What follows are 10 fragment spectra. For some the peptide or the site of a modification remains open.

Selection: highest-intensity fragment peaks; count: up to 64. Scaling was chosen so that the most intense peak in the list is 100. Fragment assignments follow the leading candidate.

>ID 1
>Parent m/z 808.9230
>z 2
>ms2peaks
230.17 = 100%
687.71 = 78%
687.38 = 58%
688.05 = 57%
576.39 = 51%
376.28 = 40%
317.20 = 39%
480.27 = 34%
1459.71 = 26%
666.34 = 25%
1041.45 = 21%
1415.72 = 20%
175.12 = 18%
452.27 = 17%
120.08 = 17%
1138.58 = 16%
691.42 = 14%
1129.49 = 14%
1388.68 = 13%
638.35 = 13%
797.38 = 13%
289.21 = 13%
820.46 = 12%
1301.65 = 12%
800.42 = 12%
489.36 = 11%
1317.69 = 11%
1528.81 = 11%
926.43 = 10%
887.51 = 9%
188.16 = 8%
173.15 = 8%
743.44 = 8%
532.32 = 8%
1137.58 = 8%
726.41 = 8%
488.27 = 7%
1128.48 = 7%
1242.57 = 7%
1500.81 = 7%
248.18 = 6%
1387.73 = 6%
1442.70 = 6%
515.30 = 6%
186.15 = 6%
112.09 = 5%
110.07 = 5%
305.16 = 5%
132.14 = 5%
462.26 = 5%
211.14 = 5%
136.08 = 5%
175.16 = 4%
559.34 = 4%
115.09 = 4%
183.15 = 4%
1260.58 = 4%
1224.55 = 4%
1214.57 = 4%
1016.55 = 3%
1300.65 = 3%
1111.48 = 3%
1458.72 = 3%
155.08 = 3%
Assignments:
- y1 +K[TMT6plex], 376.28
- y2 +L, 489.36
- y3 +S, 576.39
- y4 +D, 691.42
- y5 +E, 820.46
- y7 +WM, 1137.58
- y8 +Y, 1300.65
- b1 +[TMT6plex]-S, 317.20
- b2 +Y, 480.27
- b3 +W, 666.34
- b4 +M, 797.38
- b5 +E, 926.43
- b6 +D, 1041.45
- b7 +S, 1128.48
- b2-H2O, 462.26
- a1, 289.21
- a2, 452.27
- a3, 638.35
- imm. Y, 136.08
- whole tag, 230.17
Best candidate: [TMT6plex]-SYWMEDSLK[TMT6plex], probability 99%
Calculated mass: 1615.8322 Da; Error: -0.4 ppm; Backbone bonds with an ion: 8 of 8; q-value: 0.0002; Order taken from the database: none

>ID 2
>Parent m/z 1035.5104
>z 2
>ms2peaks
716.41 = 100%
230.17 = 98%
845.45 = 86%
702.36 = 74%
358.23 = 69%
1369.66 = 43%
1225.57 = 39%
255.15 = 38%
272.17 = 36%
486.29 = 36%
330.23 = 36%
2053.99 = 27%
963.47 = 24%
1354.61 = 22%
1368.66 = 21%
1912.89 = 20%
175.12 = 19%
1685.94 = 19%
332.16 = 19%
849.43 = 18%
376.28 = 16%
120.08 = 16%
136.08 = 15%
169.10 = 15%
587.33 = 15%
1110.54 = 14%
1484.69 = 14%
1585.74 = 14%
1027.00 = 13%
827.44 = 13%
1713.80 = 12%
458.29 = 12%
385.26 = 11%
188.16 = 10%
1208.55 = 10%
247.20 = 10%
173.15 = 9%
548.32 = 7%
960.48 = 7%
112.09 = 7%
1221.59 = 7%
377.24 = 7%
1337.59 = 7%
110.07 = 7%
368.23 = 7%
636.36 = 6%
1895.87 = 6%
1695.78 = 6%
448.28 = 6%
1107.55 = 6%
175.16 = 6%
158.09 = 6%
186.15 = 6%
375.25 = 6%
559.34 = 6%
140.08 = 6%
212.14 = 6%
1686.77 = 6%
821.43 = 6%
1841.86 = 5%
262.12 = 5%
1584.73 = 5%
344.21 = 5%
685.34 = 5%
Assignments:
- y1 +R, 175.12
- y2 +P, 272.17
- y3 +L, 385.26
- y4 +Y, 548.32
- y6 +PA, 716.41
- y7 +E, 845.45
- y8 +D, 960.48
- y9 +F, 1107.55
- y10 +N, 1221.59
- y11 +F, 1368.66
- y13 +TD, 1584.73
- b1 +[TMT6plex]-Q, 358.23
- b2 +Q, 486.29
- b3 +T, 587.33
- b4 +D, 702.36
- b5 +F, 849.43
- b6 +N, 963.47
- b7 +F, 1110.54
- b8 +D, 1225.57
- b9 +E, 1354.61
- y1-NH3, 158.09
- y2-NH3, 255.15
- y3-NH3, 368.23
- y7-H2O, 827.44
- b4-NH3, 685.34
- b8-NH3, 1208.55
- b9-NH3, 1337.59
- a1, 330.23
- a2, 458.29
- a3, 559.34
- a5, 821.43
- precursor-NH3++, 1027.00
- int(PA), 169.10
- int(FN), 262.12
- int(PAY), 332.16
- imm. R-NH3, 112.09
- imm. F, 120.08
- imm. Y, 136.08
- whole tag, 230.17
Best candidate: [TMT6plex]-QQTDFNFDEPAYLPR, probability 99%
Calculated mass: 2069.0057 Da; Error: +0.3 ppm; Backbone bonds with an ion: 13 of 14; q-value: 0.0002; Order taken from the database: P10-A11

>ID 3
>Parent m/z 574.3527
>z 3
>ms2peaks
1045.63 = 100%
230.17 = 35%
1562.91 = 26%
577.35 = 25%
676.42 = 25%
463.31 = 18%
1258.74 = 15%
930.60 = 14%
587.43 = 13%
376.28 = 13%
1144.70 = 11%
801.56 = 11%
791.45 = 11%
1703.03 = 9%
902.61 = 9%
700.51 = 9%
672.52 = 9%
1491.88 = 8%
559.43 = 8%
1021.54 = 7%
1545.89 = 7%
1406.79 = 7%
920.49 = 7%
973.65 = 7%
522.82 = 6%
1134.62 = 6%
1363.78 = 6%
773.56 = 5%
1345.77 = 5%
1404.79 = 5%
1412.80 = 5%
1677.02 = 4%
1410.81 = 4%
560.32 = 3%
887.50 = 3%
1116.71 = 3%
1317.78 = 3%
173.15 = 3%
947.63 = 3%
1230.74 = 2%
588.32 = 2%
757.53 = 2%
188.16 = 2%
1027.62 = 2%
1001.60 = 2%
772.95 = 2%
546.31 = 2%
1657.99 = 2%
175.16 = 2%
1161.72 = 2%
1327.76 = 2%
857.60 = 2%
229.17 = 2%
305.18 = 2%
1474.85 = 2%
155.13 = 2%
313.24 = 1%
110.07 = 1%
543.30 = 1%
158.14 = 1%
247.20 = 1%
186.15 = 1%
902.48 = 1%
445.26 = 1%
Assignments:
- y1 +K[TMT6plex], 376.28
- y2 +S, 463.31
- y3 +N, 577.35
- y4 +V, 676.42
- y5 +D, 791.45
- y6 +E, 920.49
- y7 +T, 1021.54
- y8 +L, 1134.62
- b1 +[TMT6plex]-K[TMT6plex], 587.43
- b2 +L, 700.51
- b3 +T, 801.56
- b4 +E, 930.60
- b5 +D, 1045.63
- b6 +V, 1144.70
- b7 +N, 1258.74
- b8 +S, 1345.77
- y3-NH3, 560.32
- y6-H2O, 902.48
- b5-H2O, 1027.62
- b8-H2O, 1327.76
- a1, 559.43
- a2, 672.52
- a3, 773.56
- a4, 902.61
- a6, 1116.71
- a7, 1230.74
- a8, 1317.78
- whole tag, 230.17
Best candidate: [TMT6plex]-K[TMT6plex]LTEDVNSK[TMT6plex], probability 50%; else [TMT6plex]-K[TMT6plex]ITEDVNSK[TMT6plex], probability 50%

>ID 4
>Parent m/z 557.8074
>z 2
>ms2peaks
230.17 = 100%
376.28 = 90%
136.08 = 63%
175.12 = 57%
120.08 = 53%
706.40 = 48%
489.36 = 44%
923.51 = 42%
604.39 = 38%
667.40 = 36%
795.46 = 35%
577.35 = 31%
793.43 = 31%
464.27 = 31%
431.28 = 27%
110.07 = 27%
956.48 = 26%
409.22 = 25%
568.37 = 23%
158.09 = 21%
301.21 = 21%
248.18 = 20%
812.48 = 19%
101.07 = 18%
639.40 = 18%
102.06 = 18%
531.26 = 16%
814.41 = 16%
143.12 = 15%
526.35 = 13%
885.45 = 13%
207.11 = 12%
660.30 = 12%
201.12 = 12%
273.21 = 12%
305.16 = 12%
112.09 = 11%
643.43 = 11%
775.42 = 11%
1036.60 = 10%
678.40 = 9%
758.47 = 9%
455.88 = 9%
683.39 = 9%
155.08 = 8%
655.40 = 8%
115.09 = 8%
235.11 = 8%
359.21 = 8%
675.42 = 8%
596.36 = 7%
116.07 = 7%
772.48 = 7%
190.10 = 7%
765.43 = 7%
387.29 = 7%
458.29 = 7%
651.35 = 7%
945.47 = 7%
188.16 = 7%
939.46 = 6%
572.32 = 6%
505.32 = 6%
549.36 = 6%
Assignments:
- y1 +R, 175.12
- y3 +SF, 409.22
- y5 +LE, 651.35
- y6 +Y, 814.41
- b1 +[TMT6plex]-A, 301.21
- b2 +Y, 464.27
- b3 +L, 577.35
- b4 +E, 706.40
- b5 +S, 793.43
- y1-NH3, 158.09
- y2-NH3, 305.16
- b5-H2O, 775.42
- a1, 273.21
- a3, 549.36
- a4, 678.40
- a5, 765.43
- imm. E, 102.06
- imm. R-NH3, 112.09
- imm. F, 120.08
- imm. Y, 136.08
- whole tag, 230.17
Best candidate: [TMT6plex]-AYLESFR, probability 99%
Calculated mass: 1113.6021 Da; Error: -1.7 ppm; Backbone bonds with an ion: 6 of 6; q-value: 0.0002; Protein match: UPF0291 protein SAV1341 (SAV1341, P60074); Order taken from the database: none

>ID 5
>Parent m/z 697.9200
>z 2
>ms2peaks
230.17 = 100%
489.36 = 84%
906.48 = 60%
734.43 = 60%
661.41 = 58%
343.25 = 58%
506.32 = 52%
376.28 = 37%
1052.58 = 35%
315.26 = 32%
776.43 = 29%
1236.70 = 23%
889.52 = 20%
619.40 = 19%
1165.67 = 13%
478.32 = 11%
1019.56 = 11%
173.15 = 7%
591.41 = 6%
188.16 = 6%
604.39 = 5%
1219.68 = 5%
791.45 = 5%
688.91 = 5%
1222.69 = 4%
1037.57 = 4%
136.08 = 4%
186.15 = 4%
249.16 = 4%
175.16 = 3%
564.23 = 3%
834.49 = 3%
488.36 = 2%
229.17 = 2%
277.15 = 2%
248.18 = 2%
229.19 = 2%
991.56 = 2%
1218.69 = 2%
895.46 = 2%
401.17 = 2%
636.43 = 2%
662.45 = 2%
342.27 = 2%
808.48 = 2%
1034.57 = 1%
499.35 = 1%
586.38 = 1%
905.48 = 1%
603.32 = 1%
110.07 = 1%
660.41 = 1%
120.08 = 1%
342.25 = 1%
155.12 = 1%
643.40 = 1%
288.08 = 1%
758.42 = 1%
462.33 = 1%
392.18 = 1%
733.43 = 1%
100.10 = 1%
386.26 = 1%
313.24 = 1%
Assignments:
- y1 +K[TMT6plex], 376.28
- y2 +I, 489.36
- y3 +D, 604.39
- y4 +G, 661.41
- y5 +D, 776.43
- y6 +I, 889.52
- y7 +Y, 1052.58
- b1 +[TMT6plex]-L, 343.25
- b2 +Y, 506.32
- b3 +I, 619.40
- b4 +D, 734.43
- b5 +G, 791.45
- b6 +D, 906.48
- b7 +I, 1019.56
- y3-H2O, 586.38
- y4-H2O, 643.40
- y5-H2O, 758.42
- y7-H2O, 1034.57
- a1, 315.26
- a2, 478.32
- a3, 591.41
- a7, 991.56
- precursor-H2O++, 688.91
- int(YI-CO), 249.16
- int(YI), 277.15
- int(DGD), 288.08
- int(YID), 392.18
- int(IDGD), 401.17
- imm. Y, 136.08
- whole tag, 230.17
Best candidate: [TMT6plex]-LYIDGDIK[TMT6plex], probability 99%
Calculated mass: 1393.8223 Da; Error: +2.3 ppm; Backbone bonds with an ion: 7 of 7; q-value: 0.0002; Order taken from the database: none

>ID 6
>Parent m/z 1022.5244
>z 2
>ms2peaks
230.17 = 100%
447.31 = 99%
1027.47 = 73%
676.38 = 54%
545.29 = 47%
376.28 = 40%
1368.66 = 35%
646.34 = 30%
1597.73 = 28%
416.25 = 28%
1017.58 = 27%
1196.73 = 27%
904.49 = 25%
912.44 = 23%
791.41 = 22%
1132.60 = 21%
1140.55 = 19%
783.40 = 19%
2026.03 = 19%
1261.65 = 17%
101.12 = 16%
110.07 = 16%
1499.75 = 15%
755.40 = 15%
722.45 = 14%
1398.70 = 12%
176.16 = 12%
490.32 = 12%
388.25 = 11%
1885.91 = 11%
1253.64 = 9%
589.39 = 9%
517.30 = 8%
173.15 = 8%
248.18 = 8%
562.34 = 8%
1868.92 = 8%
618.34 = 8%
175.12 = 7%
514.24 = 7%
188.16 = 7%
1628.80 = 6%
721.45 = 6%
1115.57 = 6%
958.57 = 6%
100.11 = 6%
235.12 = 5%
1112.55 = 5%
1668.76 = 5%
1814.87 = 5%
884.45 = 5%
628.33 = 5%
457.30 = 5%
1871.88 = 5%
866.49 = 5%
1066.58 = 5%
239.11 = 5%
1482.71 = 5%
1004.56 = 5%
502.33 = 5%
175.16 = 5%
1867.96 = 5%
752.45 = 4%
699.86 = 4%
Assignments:
- y1 +K[TMT6plex], 376.28
- y2 +A, 447.31
- y3 +D, 562.34
- y4 +N, 676.38
- y5 +D, 791.41
- y6 +L, 904.49
- y7 +I, 1017.58
- y8 +D, 1132.60
- y9 +E, 1261.65
- y10 +H, 1398.70
- y10++, 699.86
- y11 +T, 1499.75
- y12 +E, 1628.80
- b1 +[TMT6plex]-W, 416.25
- b2 +E, 545.29
- b3 +T, 646.34
- b4 +H, 783.40
- b5 +E, 912.44
- b6 +D, 1027.47
- b6++, 514.24
- b7 +I, 1140.55
- b8 +L, 1253.64
- b9 +D, 1368.66
- b10 +N, 1482.71
- b11 +D, 1597.73
- b12 +A, 1668.76
- y8-NH3, 1115.57
- b3-H2O, 628.33
- a1, 388.25
- a2, 517.30
- a3, 618.34
- a4, 755.40
- a5, 884.45
- a7, 1112.55
- int(TH), 239.11
- imm. H, 110.07
- whole tag, 230.17
Best candidate: [TMT6plex]-WETHEDILDNDAK[TMT6plex], probability 99%
Calculated mass: 2043.0315 Da; Error: +1.4 ppm; Backbone bonds with an ion: 12 of 12; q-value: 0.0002; Order taken from the database: none

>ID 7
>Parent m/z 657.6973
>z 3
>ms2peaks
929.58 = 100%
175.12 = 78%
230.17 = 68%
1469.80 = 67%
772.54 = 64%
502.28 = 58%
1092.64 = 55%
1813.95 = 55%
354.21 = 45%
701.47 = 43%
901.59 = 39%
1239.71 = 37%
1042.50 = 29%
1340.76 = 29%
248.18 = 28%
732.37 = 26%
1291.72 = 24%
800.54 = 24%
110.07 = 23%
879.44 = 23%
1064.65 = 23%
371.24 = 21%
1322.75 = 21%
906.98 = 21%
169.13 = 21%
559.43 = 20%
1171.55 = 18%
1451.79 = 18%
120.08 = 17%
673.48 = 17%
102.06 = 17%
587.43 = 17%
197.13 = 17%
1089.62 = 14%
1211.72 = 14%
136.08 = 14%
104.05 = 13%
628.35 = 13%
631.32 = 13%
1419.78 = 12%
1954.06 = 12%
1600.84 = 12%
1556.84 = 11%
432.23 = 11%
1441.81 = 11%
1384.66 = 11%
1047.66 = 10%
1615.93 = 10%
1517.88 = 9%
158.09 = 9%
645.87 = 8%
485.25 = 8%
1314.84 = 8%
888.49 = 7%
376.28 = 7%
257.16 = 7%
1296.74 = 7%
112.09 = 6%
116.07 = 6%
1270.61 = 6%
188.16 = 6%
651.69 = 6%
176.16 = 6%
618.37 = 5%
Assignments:
- y1 +R, 175.12
- y3 +PV, 371.24
- y4 +M, 502.28
- y5 +E, 631.32
- y6 +T, 732.37
- y7 +F, 879.44
- y8 +Y, 1042.50
- y9 +E, 1171.55
- y10 +V, 1270.61
- y11 +N, 1384.66
- b1 +[TMT6plex]-K[TMT6plex], 587.43
- b2 +N, 701.47
- b3 +V, 800.54
- b4 +E, 929.58
- b5 +Y, 1092.64
- b6 +F, 1239.71
- b7 +T, 1340.76
- b8 +E, 1469.80
- b9 +M, 1600.84
- y1-NH3, 158.09
- y2-NH3, 257.16
- y3-NH3, 354.21
- y4-NH3, 485.25
- b7-H2O, 1322.75
- b8-H2O, 1451.79
- a1, 559.43
- a2, 673.48
- a3, 772.54
- a4, 901.59
- a5, 1064.65
- a6, 1211.72
- a8, 1441.81
- precursor-H2O+++, 651.69
- int(PV-CO), 169.13
- int(PV), 197.13
- imm. E, 102.06
- imm. M, 104.05
- imm. R-NH3, 112.09
- imm. F, 120.08
- imm. Y, 136.08
- whole tag, 230.17
Best candidate: [TMT6plex]-K[TMT6plex]NVEYFTEMPVR, probability 99%
Calculated mass: 1970.0701 Da; Error: -0.0 ppm; Backbone bonds with an ion: 10 of 11; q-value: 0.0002; Order taken from the database: P10-V11

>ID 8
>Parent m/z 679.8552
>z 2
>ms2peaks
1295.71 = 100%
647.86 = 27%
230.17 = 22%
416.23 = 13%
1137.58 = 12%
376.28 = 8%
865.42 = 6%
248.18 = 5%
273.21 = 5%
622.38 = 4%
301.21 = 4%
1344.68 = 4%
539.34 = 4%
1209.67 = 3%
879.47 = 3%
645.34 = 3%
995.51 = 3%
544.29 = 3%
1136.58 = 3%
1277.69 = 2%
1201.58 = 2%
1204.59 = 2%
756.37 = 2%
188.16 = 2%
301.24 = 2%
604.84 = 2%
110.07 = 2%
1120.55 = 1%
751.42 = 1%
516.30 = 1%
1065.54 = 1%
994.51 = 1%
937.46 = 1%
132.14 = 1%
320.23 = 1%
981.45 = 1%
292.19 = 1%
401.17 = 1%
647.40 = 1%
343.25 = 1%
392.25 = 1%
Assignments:
- y1 +K[TMT6plex], 376.28
- y2 +Y, 539.34
- b1 +[TMT6plex]-A, 301.21
- b2 +D, 416.23
- b3 +Q, 544.29
- y3-CH4SO, 622.38
- y4-CH4SO, 751.42
- y5-CH4SO, 879.47
- y6-CH4SO, 994.51
- b5-CH4SO, 756.37
- a1, 273.21
- a3, 516.30
- precursor-CH4SO++, 647.86
- whole tag, 230.17
Best candidate: [TMT6plex]-ADQEM[Oxidation]YK[TMT6plex], probability 90%
Calculated mass: 1357.6953 Da; Error: +0.4 ppm; Backbone bonds with an ion: 5 of 6; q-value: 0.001; Order taken from the database: E4-M5

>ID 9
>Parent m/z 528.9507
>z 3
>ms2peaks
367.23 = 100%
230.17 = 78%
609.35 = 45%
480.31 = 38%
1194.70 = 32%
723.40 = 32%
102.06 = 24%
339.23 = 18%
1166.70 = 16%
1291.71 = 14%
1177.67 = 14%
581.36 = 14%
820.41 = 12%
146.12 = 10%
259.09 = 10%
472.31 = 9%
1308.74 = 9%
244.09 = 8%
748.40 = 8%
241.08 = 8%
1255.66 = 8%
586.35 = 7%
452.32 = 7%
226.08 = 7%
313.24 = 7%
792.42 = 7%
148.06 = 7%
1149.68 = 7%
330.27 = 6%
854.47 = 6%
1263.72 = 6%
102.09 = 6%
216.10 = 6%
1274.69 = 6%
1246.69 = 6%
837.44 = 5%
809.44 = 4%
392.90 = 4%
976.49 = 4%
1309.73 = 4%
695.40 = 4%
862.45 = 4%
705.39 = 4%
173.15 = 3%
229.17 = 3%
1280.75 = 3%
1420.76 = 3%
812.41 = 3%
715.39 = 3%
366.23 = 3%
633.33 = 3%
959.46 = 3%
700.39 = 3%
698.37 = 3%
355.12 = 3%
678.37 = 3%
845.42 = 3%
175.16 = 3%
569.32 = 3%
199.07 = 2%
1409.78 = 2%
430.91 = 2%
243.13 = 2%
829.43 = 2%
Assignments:
- y1 +E, 148.06
- y4 +K[TMT6plex]NE, 748.40
- y5 +N, 862.45
- y6 +N, 976.49
- b1 +[TMT6plex]-H, 367.23
- b2 +L, 480.31
- b3 +E, 609.35
- b4 +N, 723.40
- b5 +N, 837.44
- b6 +K[TMT6plex], 1194.70
- b7 +N, 1308.74
- y2-H2O, 259.09
- y5-NH3, 845.42
- y6-NH3, 959.46
- b4-H2O, 705.39
- b5-NH3, 820.41
- b6-NH3, 1177.67
- b7-NH3, 1291.71
- b8-NH3, 1420.76
- a1, 339.23
- a2, 452.32
- a3, 581.36
- a4, 695.40
- a5, 809.44
- a6, 1166.70
- a7, 1280.75
- int(EN-CO), 216.10
- int(EN-H2O), 226.08
- int(LE), 243.13
- int(EN), 244.09
- int(NK[TMT6plex]), 472.31
- int(NNK[TMT6plex]), 586.35
- int(NNK[TMT6plex]N), 700.39
- int(ENNK[TMT6plex]), 715.39
- imm. E, 102.06
- whole tag, 230.17
Best candidate: [TMT6plex]-HLENNK[TMT6plex]NEE, probability 50%; else [TMT6plex]-HIENNK[TMT6plex]NEE, probability 50%

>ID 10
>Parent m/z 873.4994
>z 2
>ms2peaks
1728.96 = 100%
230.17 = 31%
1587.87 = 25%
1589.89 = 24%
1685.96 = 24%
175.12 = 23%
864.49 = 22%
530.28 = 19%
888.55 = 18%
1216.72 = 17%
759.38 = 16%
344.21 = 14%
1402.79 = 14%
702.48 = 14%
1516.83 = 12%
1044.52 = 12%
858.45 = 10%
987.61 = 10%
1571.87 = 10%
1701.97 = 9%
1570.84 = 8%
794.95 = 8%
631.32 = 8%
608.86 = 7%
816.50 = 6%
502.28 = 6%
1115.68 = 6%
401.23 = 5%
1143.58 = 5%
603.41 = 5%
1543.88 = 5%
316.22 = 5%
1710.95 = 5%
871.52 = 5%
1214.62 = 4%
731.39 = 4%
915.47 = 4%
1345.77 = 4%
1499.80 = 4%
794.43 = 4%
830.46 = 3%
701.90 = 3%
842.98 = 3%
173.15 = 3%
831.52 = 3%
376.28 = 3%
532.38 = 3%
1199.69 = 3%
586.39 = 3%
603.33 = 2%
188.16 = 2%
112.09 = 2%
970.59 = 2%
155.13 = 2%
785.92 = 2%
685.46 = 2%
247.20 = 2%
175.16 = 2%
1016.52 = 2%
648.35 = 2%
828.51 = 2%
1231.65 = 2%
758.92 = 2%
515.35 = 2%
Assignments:
- y1 +R, 175.12
- y2 +K[TMT6plex], 532.38
- y3 +A, 603.41
- y4 +V, 702.48
- y5 +E, 831.52
- y6 +G, 888.55
- y7 +V, 987.61
- y8 +Q, 1115.68
- y9 +T, 1216.72
- y9++, 608.86
- y10 +E, 1345.77
- y11 +G, 1402.79
- y11++, 701.90
- b1 +[TMT6plex]-N, 344.21
- b2 +G, 401.23
- b3 +E, 530.28
- b4 +T, 631.32
- b5 +Q, 759.38
- b6 +V, 858.45
- b7 +G, 915.47
- b8 +E, 1044.52
- b9 +V, 1143.58
- b10 +A, 1214.62
- b11 +K[TMT6plex], 1571.87
- y2-NH3, 515.35
- y3-NH3, 586.39
- y4-NH3, 685.46
- y6-NH3, 871.52
- y7-NH3, 970.59
- y9-NH3, 1199.69
- a1, 316.22
- a3, 502.28
- a4, 603.33
- a5, 731.39
- a6, 830.46
- a8, 1016.52
- a11, 1543.88
- precursor-H2O++, 864.49
- imm. R-NH3, 112.09
- whole tag, 230.17
Best candidate: [TMT6plex]-NGETQVGEVAK[TMT6plex]R, probability 99%
Calculated mass: 1744.9837 Da; Error: +0.3 ppm; Backbone bonds with an ion: 11 of 11; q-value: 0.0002; Protein match: Chaperone protein DnaK (dnaK, P45554); Order taken from the database: none

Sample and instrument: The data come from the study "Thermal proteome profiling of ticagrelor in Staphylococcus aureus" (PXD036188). The biological source of the sample is Staphylococcus aureus. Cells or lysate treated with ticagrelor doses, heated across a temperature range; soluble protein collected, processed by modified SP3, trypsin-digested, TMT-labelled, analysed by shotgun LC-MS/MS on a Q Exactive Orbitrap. Enzyme: trypsin. Measured on Q Exactive.